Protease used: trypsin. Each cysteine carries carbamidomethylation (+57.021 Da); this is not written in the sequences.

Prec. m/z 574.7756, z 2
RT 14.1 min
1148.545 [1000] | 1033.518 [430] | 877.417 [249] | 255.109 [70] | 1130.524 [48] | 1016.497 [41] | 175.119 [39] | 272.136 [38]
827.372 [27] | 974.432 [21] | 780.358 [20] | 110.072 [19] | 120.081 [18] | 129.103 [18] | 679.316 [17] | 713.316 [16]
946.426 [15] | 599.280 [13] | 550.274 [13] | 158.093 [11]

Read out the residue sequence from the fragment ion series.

Precursor record: m/z 574.7756 | charge 2+ | neutral mass 1147.537 Da.

Start at 19.018 (water plus a proton) and follow the y series from the C-terminus:
y1 175.119: +156.101 = R
y? 550.274: +375.155 = a gap, left open
y? 679.316: +129.042 = E
y? 780.358: +101.042 = T
y? 877.417: +97.059 = P
y? 1033.518: +156.101 = R
The gap from the last y ion to the whole peptide (MH+) is 115.03, which corresponds to D

Stepping through the b ions from the N-terminus, beginning from a proton (1.007):
b2 272.136: +271.129 = a mass that would fit D + R
b? 599.280: +327.144 = a gap, left open
b? 713.316: +114.036 = N
b? 827.372: +114.056 = N
b? 974.432: +147.060 = F
Difference between MH+ less water and the last b ion: 156.10 = R

The peptide in the match is DRPTENNFR, at 1147.537 Da by calculation.

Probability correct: 0.99
Fragment annotation: 120.081: imm F | 158.093: y1-NH3 | 175.119: y1 | 255.109: b2-NH3 | 272.136: b2 | 550.274: y4 | 599.280: b5 | 679.316: y5 | 713.316: b6 | 780.358: y6 | 827.372: b7 | 877.417: y7 | 974.432: b8 | 1016.497: y8-NH3 | 1033.518: y8 | 1148.545: parent